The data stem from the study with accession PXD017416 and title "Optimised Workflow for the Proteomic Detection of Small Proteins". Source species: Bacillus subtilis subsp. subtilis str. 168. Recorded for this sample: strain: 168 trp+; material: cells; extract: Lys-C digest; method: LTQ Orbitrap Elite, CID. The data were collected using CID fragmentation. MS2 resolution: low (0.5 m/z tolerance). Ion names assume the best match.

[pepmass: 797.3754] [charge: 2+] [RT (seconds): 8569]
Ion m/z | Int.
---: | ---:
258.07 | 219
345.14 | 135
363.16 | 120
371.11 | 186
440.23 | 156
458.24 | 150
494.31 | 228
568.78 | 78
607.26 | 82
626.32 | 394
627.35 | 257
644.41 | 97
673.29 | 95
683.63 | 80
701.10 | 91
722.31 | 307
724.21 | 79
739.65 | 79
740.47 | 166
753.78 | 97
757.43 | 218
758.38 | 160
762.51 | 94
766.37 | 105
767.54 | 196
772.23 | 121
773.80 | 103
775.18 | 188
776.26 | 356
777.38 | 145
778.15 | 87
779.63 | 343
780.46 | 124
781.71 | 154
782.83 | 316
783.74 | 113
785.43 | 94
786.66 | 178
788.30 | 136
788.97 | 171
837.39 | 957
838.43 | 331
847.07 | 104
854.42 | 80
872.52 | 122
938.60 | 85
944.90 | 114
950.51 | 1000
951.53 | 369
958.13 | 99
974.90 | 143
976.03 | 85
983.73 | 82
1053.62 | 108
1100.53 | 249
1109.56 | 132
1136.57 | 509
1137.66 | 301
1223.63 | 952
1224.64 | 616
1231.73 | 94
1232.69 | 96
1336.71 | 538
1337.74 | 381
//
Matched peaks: 363.16 is y3, 494.31 is y4, 607.26 is y5, 722.31 is y6, 837.39 is y7, 950.51 is y8, 1136.57 is y9, 568.78 is y9(2+), 1223.63 is y10, 1336.71 is y11, 258.07 is b2, 371.11 is b3, 458.24 is b4, 644.41 is b5, 757.43 is b6, 872.52 is b7, 1100.53 is b9, 1231.73 is b10, 440.23 is b4-H2O, 626.32 is b5-H2O, 739.65 is b6-H2O, 854.42 is b7-H2O, 788.30 is prec-H2O(2+), 838.43 is y7+i, 951.53 is y8+i, 1137.66 is y9+i, 1224.64 is y10+i, 1337.74 is y11+i
Putative peptide: [Carbamidomethyl]-AELSWLDDLMESK
Conf.: toss-up, 60%
Alternative assignments: AE[Carbamidomethyl]LSWLDDLMESK [long shot, 10%]